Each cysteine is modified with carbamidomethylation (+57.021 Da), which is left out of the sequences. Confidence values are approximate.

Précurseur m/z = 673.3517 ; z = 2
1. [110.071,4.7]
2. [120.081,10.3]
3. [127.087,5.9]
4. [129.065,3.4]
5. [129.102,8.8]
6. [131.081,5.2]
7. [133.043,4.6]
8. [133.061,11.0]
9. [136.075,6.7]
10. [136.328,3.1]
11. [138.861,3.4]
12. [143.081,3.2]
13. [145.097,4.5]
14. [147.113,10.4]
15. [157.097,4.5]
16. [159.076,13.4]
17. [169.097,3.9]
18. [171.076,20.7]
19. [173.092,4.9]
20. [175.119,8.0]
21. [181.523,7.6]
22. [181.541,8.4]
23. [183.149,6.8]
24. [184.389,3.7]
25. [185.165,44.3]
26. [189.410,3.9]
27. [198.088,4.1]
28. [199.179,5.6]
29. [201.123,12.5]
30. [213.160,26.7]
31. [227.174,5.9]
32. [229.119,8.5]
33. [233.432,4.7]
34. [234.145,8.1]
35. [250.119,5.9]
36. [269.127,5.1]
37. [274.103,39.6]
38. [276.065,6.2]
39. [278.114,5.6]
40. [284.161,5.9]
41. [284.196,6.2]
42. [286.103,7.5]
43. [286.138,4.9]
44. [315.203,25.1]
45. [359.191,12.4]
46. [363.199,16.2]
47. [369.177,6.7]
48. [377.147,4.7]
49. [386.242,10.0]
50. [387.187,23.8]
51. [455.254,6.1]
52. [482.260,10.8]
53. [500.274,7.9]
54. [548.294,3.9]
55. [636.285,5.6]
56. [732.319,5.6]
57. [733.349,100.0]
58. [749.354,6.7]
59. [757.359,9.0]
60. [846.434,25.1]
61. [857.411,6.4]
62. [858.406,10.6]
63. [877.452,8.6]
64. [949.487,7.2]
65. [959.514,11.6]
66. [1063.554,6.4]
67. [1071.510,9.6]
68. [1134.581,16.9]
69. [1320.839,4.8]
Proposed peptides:
- SADLLLPSADTSR (99%)
Elemental formula: C56H96N16O22
Precursor error: +0.3 ppm
Bonds covered: 7 of 12
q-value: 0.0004
Precursor neutral mass: 1344.689 Da
Order taken from the database: S1-A2, P7-D10, T11-S12
Annotation:
y1 175.119
y3 363.199
y7 733.349
y8 846.434
y9 959.514
b2 159.076
b3 274.103
b4 387.187
b5 500.274
b4-H2O 369.177
b5-H2O 482.260
a2 131.081
a4 359.191

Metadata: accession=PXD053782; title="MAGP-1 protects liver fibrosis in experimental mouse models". This one is from Mus musculus. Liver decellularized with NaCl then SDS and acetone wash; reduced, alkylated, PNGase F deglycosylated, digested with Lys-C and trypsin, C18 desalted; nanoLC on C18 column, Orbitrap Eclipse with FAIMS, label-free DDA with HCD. Experimental condition: material: liver extracellular matrix scaffold; genotype: wild type (Mfap2+/+ littermate); treatment: carbon tetrachloride (CCl4) injection; time: 8 weeks of CCl4; extract: decellularized insoluble matrix, in-solution digest. Peptides were produced with trypsin as the protease. Fragmentation was carried out by HCD.